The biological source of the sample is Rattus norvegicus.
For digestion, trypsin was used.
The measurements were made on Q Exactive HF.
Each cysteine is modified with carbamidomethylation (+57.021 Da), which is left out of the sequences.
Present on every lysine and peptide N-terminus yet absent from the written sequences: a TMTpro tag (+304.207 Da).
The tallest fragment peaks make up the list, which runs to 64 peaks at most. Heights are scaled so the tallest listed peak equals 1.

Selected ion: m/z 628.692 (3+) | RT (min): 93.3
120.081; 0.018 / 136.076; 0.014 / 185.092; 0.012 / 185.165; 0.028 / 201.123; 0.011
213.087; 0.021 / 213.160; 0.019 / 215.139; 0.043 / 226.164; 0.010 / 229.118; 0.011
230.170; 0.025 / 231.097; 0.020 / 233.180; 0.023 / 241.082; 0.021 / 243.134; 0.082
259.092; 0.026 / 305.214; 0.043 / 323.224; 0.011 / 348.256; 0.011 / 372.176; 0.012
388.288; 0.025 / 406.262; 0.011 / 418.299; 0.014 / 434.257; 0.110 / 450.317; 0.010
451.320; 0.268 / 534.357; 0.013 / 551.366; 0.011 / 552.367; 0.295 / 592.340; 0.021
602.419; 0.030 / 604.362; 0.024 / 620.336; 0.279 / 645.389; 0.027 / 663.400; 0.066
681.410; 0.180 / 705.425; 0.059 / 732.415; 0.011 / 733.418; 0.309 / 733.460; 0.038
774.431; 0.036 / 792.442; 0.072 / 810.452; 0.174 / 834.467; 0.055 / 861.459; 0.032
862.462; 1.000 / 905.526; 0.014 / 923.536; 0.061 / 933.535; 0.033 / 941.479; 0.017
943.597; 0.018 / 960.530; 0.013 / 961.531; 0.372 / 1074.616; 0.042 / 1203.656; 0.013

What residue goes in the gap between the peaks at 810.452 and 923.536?
The distance between the peaks is 113.084, which fits the residue mass of leucine or isoleucine (L/I), 113.084.

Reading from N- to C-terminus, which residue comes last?
K = lysine.

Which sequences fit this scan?
EWLEVLEETK - 99%

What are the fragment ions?
- 451.32: y1
- 226.16: y1(2+)
- 552.37: y2
- 681.41: y3
- 810.45: y4
- 923.54: y5
- 434.26: b1
- 620.34: b2
- 733.42: b3
- 862.46: b4
- 961.53: b5
- 1074.62: b6
- 1203.66: b7
- 534.36: y2-H2O
- 663.40: y3-H2O
- 792.44: y4-H2O
- 905.53: y5-H2O
- 406.26: a1
- 592.34: a2
- 705.43: a3
- 834.47: a4
- 933.54: a5
- 185.17: internal-VL-CO
- 201.12: internal-EV-CO
- 213.09: internal-ET-H2O
- 213.16: internal-VL
- 215.14: internal-LE-CO
- 229.12: internal-EV
- 231.10: internal-ET
- 241.08: internal-EE-H2O
- 243.13: internal-LE
- 259.09: internal-EE
- 372.18: internal-LEE
- 305.21: tag ion

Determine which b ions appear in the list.
b1, b2, b3, b4, b5, b6 and b7.

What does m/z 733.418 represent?
What appears at m/z 733.418 is b3, namely the first 3 residues (EWL), charge 1+.

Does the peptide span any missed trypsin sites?
No site was missed.